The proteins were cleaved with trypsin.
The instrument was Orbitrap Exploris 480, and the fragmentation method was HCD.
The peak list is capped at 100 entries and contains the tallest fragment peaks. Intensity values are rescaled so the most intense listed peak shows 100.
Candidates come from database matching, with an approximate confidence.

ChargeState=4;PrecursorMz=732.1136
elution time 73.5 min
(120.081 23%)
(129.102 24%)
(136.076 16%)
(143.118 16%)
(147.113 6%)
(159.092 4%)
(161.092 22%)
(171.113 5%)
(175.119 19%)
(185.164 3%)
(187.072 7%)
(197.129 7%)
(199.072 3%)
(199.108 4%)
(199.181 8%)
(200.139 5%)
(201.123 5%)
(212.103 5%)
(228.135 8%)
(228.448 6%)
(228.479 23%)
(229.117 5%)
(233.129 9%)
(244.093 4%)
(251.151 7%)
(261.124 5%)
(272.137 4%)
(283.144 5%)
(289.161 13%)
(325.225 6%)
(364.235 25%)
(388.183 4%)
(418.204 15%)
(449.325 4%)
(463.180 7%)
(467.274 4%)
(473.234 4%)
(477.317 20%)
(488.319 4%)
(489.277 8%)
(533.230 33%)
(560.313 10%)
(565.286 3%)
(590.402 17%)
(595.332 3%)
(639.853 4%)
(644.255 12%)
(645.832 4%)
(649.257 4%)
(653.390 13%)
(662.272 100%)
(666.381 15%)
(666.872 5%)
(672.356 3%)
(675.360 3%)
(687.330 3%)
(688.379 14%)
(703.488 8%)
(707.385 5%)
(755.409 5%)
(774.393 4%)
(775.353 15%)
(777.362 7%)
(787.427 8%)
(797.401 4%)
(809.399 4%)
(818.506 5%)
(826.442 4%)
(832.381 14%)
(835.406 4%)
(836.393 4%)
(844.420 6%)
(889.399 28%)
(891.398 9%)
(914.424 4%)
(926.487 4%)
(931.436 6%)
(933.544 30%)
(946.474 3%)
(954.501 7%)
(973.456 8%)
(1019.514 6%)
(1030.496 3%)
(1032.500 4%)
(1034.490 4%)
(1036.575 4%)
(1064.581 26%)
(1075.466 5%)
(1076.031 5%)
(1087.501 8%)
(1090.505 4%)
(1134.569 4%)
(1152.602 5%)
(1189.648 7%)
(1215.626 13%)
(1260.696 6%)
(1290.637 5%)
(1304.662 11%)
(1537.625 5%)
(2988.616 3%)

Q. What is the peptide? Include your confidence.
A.
  LLHLLLDDMPVKPYSDGEGGIEDENR (confidence 99%)

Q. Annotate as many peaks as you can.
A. 662.272 y5, 533.230 y4, 933.544 b8, 889.399 y8, 1064.581 b9, 364.235 b3, 477.317 b4, 175.119 y1, 590.402 b5, 143.118 internal-GI-CO, 136.076 Y immonium, 775.353 y6, 418.204 y3, 832.381 y7, 289.161 y2, 644.255 y5-H2O, 233.129 internal-PY-CO, 703.488 b6, 228.135 internal-GGI, 199.181 a2, 187.072 internal-GE, 251.151 internal-LH, 954.501 b17 2+, 463.180 internal-PYSD, 197.129 internal-PV, 1260.696 b11, 325.225 internal-PVK, 931.436 y17 2+, 171.113 internal-GI, 261.124 internal-PY, 1076.031 b20 2+, 1537.625 y14, 1075.466 y10, 201.123 internal-LD-CO, 229.117 internal-LD, 818.506 b7, 244.093 internal-EN, 388.183 y6 2+, 449.325 a4, 272.137 y2-NH3, 467.274 b8 2+

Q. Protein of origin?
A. Nuclear pore complex protein Nup205 (NUP205, Q92621), residues 1139 to 1164.

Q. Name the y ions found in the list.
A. y1, y2, y3, y4, y5, y6, y7, y8, y10, y14 and y17.

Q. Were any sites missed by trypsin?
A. There are none.